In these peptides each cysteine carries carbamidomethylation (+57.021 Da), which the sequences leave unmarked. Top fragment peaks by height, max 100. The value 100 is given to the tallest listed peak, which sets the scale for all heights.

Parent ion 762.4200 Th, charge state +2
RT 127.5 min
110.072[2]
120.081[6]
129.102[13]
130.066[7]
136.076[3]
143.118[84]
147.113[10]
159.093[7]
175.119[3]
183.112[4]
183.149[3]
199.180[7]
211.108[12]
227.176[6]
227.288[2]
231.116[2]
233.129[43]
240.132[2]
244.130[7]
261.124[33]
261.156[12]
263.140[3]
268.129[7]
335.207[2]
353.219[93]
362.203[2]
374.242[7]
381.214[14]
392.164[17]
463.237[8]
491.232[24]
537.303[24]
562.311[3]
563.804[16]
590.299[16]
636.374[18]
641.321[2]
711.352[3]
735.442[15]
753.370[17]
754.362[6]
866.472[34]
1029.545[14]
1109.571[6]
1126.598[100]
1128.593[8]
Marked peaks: 147.113 = y1, 261.156 = y2, 374.242 = y3, 537.303 = y4, 636.374 = y5, 735.442 = y6, 866.472 = y7, 1029.545 = y8, 1126.598 = y9, 563.804 = y9^2, 129.102 = y1-H2O, 244.130 = y2-NH3, 1109.571 = y9-NH3, 211.108 = b2-NH3, 268.129 = b3-NH3, 381.214 = b4-NH3, 231.116 = internal MV, 233.129 = internal PY-CO, 261.124 = internal PY, 263.140 = internal VY, 392.164 = internal PYM, 491.232 = internal PYMV, 590.299 = internal PYMVV, 136.076 = Imm-Y
Peptide call: QVGIPYMVVYLNK (high, 98%)
Modified residues: none
Monoisotopic mass: 1522.8218 Da
Precursor error: +2.4 ppm
Bond coverage: 9 of 12
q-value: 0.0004
Protein match: Elongation factor Tu (tuf1, A1B002)
Species: Paracoccus denitrificans
Measured neutral mass: 1522.825 Da
Residues the ladder does not order: Q1-I4

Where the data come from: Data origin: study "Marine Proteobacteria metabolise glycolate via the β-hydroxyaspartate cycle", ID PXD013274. This sample is of Paracoccus denitrificans PD1222 origin. The sample: strain: PD1222; material: cells; time: mid-exponential phase; extract: SDS lysate, tryptic peptides (SP3). Enzyme used for proteolysis: trypsin. The spectra were recorded on Q Exactive.